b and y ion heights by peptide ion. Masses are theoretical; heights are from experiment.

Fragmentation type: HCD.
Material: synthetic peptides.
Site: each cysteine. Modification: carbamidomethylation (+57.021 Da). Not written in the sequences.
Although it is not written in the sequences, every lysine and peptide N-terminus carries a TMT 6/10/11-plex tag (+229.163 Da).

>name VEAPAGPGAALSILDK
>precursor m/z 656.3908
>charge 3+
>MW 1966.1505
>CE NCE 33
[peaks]
302.697 ... 2 <y3++>
329.239 ... 2 <b1+>
376.276 ... 56 <y1+>
458.281 ... 5 <b2+>
459.297 ... 2 <y6++>
491.303 ... 79 <y2+>
529.318 ... 19 <b3+>
530.334 ... 5 <y8++>
604.387 ... 100 <y3+>
626.371 ... 5 <b4+>
697.408 ... 32 <b5+>
717.471 ... 35 <y4+>
754.430 ... 78 <b6+>
755.446 ... 22 <y14++>
804.503 ... 62 <y5+>
908.504 ... 14 <b8+>
917.587 ... 16 <y6+>
979.541 ... 14 <b9+>
988.624 ... 6 <y7+>
1050.578 ... 16 <b10+>
1163.662 ... 3 <b11+>
1250.694 ... 2 <b12+>

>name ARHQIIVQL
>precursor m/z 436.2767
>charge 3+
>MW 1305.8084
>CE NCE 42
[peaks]
132.102 ... 20 <y1+>
229.158 ... 1 <b2++>
297.687 ... 18 <b3++>
301.207 ... 1 <b1+>
361.717 ... 100 <b4++>
418.259 ... 74 <b5++>
457.308 ... 6 <b2+>
474.801 ... 29 <b6++>
524.335 ... 3 <b7++>
594.367 ... 3 <b3+>
722.426 ... 9 <b4+>
835.510 ... 5 <b5+>
948.594 ... 2 <b6+>

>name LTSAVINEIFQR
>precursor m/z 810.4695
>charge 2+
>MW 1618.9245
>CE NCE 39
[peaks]
175.119 ... 82 <y1+>
303.178 ... 15 <y2+>
343.254 ... 100 <b1+>
444.302 ... 39 <b2+>
450.246 ... 19 <y3+>
531.334 ... 28 <b3+>
563.330 ... 45 <y4+>
602.371 ... 64 <b4+>
692.373 ... 7 <y5+>
701.440 ... 89 <b5+>
806.416 ... 13 <y6+>
814.524 ... 36 <b6+>
919.500 ... 16 <y7+>
928.567 ... 15 <b7+>
1018.568 ... 11 <y8+>
1057.609 ... 32 <b8+>
1089.605 ... 9 <y9+>
1170.693 ... 9 <b9+>
1176.637 ... 16 <y10+>
1277.685 ... 31 <y11+>
1317.762 ... 3 <b10+>
1445.820 ... 5 <b11+>

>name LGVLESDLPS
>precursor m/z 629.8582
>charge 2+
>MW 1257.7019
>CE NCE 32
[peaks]
203.103 ... 58 <y2+>
316.187 ... 1 <y3+>
343.254 ... 2 <b1+>
499.344 ... 10 <b3+>
612.428 ... 11 <b4+>
741.471 ... 8 <b5+>
828.503 ... 3 <b6+>
943.530 ... 100 <b7+>
1056.614 ... 42 <b8+>

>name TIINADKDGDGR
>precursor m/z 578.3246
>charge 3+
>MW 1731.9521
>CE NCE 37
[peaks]
175.119 ... 18 <y1+>
232.140 ... 100 <y2+>
331.218 ... 15 <b1+>
404.189 ... 40 <y4+>
438.740 ... 29 <y6++>
444.302 ... 20 <b2+>
496.254 ... 3 <y7++>
519.216 ... 3 <y5+>
531.773 ... 3 <y8++>
557.386 ... 11 <b3+>
607.879 ... 5 <b7++>
645.336 ... 16 <y10++>
665.393 ... 34 <b8++>
671.429 ... 8 <b4+>
693.903 ... 3 <b9++>
701.878 ... 6 <y11++>
751.417 ... 63 <b10++>
779.927 ... 16 <b11++>
857.493 ... 21 <b6+>
1176.581 ... 4 <y9+>

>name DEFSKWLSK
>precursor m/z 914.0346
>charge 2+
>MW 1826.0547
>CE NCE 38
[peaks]
345.197 ... 62 <b1+>
376.276 ... 68 <y1+>
463.308 ... 100 <y2+>
474.240 ... 65 <b2+>
533.303 ... 16 <b5++>
560.368 ... 10 <y5++>
576.392 ... 53 <y3+>
603.884 ... 16 <y6++>
621.308 ... 28 <b3+>
626.342 ... 28 <b6++>
677.418 ... 30 <y7++>
682.884 ... 23 <b7++>
708.340 ... 29 <b4+>
726.400 ... 10 <b8++>
741.940 ... 82 <y8++>
762.471 ... 73 <y4+>
1065.598 ... 55 <b5+>
1119.729 ... 13 <y5+>
1206.761 ... 20 <y6+>
1251.677 ... 43 <b6+>
1353.829 ... 15 <y7+>
1364.761 ... 37 <b7+>
1451.793 ... 12 <b8+>
1482.872 ... 10 <y8+>